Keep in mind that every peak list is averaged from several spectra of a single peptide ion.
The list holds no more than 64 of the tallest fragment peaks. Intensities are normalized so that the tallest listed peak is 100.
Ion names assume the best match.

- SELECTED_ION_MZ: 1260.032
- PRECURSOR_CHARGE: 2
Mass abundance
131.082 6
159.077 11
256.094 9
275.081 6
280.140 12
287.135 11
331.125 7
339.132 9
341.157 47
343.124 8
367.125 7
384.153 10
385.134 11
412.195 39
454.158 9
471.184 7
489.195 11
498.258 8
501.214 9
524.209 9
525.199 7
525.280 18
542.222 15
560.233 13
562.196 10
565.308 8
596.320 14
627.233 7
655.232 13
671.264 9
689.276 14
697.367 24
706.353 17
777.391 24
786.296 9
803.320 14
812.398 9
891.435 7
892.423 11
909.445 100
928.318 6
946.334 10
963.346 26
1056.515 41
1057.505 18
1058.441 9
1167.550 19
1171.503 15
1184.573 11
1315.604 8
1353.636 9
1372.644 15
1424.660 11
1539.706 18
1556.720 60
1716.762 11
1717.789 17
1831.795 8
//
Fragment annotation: y3 341.157, y4 412.195, y5 525.280, y6 596.320, y7 697.367, y8 812.398, y9 909.445, y10 1056.515, y11 1184.573, y12 1315.604, y13 1372.644, y15 1556.720, y16 1716.762, b2 159.077, b3 287.135, b5 489.195, b6 560.233, b7 689.276, b8 803.320, b9 963.346, y9-H2O 891.435, y9-NH3 892.423, y11-NH3 1167.550, y15-NH3 1539.706, b4-H2O 384.153, b4-NH3 385.134, b5-H2O 471.184, b6-H2O 542.222, b7-H2O 671.264, b8-NH3 786.296, a2 131.082, int NC(+57.02) 275.081, int AHA 280.140, int QDS 331.125, int PDTAI 498.258, int PSGMQ 501.214, y10 13C 1057.505, y16 13C 1717.789
ID: SAQDSAENC(+57.02)PSGMQFPDTAIAHAN (confident, 99%)
Chemical formula: C102H155N31O40S2
Bond coverage: 18 of 23
Protein: Protein YjdN (yjdN, P16681)
Location: 40-63

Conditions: Species sampled: Escherichia coli. The fragmentation method was HCD.